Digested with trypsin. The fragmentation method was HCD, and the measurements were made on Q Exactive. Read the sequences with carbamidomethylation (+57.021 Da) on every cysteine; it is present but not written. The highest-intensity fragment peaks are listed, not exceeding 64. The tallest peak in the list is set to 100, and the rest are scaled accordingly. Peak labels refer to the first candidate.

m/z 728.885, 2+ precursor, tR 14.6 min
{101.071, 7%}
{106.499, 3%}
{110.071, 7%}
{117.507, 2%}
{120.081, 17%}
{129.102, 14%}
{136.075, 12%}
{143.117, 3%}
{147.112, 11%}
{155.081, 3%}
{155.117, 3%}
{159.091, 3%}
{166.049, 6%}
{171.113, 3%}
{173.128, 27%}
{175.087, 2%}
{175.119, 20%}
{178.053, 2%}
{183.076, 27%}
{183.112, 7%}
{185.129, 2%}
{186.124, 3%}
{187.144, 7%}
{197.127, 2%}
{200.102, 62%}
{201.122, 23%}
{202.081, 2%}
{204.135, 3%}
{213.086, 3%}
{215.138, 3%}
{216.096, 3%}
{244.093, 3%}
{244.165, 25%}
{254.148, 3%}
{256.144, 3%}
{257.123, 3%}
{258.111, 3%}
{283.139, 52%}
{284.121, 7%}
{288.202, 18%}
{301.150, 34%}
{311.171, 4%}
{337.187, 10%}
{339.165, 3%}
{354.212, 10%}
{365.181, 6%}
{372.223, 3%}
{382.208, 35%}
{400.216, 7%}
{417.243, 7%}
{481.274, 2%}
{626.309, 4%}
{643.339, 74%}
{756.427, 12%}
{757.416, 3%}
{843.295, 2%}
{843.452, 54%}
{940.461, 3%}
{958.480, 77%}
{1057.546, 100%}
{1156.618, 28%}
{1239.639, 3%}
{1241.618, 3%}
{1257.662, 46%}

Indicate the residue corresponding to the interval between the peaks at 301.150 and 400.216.
The residue mass of valine (V) is 99.068, which matches the gap of 99.066.

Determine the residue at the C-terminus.
Arginine (R).

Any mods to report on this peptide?
Nope.

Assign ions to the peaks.
175.119 is y1; 288.202 is y2; 417.243 is y3; 643.339 is y5; 756.427 is y6; 843.452 is y7; 958.480 is y8; 1057.546 is y9; 1156.618 is y10; 1257.662 is y11; 200.102 is b2; 301.150 is b3; 400.216 is b4; 626.309 is y5-NH3; 940.461 is y8-H2O; 183.076 is b2-NH3; 283.139 is b3-H2O; 284.121 is b3-NH3; 382.208 is b4-H2O; 481.274 is b5-H2O; 372.223 is a4; 173.128 is int(TV-CO); 183.112 is int(TV-H2O); 201.122 is int(TV); 101.071 is immonium Q

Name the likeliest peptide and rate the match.
AQTVVDSLPEELR (near certain)